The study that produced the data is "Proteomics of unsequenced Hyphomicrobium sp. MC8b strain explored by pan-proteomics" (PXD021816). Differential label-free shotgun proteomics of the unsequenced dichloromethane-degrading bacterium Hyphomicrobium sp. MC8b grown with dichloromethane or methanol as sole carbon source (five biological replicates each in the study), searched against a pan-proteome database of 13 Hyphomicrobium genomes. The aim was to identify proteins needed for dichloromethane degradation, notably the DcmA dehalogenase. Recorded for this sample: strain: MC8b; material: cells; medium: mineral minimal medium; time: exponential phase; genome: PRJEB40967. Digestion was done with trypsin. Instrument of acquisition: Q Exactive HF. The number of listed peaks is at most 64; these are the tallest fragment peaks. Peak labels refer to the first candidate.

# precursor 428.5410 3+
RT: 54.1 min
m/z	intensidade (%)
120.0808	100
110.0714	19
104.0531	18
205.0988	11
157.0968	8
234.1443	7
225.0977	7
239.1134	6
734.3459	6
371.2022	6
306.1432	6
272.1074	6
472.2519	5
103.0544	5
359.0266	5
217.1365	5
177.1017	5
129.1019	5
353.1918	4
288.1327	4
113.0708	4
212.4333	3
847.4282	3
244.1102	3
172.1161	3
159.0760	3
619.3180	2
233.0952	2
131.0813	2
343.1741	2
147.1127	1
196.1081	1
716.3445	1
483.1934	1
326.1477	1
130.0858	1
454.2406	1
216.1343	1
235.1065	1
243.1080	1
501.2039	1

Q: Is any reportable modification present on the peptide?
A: The answer is no.

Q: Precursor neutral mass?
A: 1282.601 Da; that is (m/z − 1.00728) times 3.

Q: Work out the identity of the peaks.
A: imm(M) (104.0531) | imm(H) (110.0714) | imm(F) (120.0808) | y(1)-H2O (129.1019) | y(1)-NH3 (130.0858) | internal GT-CO (131.0813) | y(1) (147.1127) | internal GT (159.0760) | a(2) (177.1017) | b(2) (205.0988) | y(2)-H2O (216.1343) | internal HS (225.0977) | internal TM (233.0952) | y(2) (234.1443) | internal TH (239.1134) | b(3)-H2O (288.1327) | b(3) (306.1432) | internal THS (326.1477) | y(3)-H2O (353.1918) | y(3) (371.2022) | y(4)-H2O (454.2406) | y(4) (472.2519) | y(5) (619.3180) | y(6) (734.3459) | y(7) (847.4282)

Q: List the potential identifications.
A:
1) FGTMLDFTHSK 99%